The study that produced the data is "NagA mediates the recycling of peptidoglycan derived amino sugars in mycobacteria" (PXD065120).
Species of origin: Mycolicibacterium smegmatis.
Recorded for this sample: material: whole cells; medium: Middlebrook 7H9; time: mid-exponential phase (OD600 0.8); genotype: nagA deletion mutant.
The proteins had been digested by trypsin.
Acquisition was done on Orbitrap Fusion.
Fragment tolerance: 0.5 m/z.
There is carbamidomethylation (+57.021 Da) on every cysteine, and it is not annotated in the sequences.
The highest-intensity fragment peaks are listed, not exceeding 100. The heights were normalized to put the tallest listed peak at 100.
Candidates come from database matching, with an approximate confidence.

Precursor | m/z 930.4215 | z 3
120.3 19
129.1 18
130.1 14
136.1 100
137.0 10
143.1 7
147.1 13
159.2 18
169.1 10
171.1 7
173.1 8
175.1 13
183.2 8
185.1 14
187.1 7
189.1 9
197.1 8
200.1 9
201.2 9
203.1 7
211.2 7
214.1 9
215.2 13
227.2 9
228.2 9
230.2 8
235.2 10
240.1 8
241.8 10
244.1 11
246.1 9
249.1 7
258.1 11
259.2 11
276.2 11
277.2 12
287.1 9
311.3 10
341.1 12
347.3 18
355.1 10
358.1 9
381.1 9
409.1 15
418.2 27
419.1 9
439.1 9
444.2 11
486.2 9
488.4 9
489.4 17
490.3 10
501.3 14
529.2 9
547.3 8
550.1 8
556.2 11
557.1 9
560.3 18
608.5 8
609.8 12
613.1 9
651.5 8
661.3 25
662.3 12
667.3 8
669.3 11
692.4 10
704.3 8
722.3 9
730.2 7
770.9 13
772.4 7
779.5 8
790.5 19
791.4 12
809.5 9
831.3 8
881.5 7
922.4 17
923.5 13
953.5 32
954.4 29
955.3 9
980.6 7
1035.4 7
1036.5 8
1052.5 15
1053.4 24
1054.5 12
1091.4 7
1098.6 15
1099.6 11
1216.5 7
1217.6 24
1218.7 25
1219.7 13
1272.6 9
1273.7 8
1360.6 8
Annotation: 147.1 = y1+ | 276.2 = y2+ | 347.3 = y3+ | 418.2 = y4+ | 489.4 = y5+ | 560.3 = y6+ | 661.3 = y7+ | 790.5 = y8+ | 953.5 = y9+ | 1052.5 = y10+ | 1272.6 = y12+ | 211.2 = b4++ | 550.1 = b5+ | 722.3 = b7+ | 922.4 = b9+ | 1053.4 = b10+ | 1216.5 = b11+ | 129.1 = y1-H2O+ | 258.1 = y2-H2O+ | 259.2 = y2-NH3+ | 772.4 = y8-H2O+ | 704.3 = b7-H2O+ | 1035.4 = b10-H2O+ | 136.1 = Y immonium | 419.1 = y4+ M+1 | 662.3 = y7+ M+1 | 791.4 = y8+ M+1 | 923.5 = b9+ M+1 | 1054.5 = b10+ M+1 | 1273.7 = y12+ M+1
What it could be:
#1 SGFEETAEAMYLTSGYVYETAAAAEK (confidence 99%)
Mods: none; Calculated monoisotopic mass: 2788.2426 Da; Backbone bonds with an ion: 17 of 25; Source protein: O-succinylhomoserine sulfhydrylase (metZ, I7FEA6); Precursor neutral mass: 2788.243 Da; Residues the ladder does not order: S1-E4, T6-A7, E8-A9, L12-S14, G15-Y16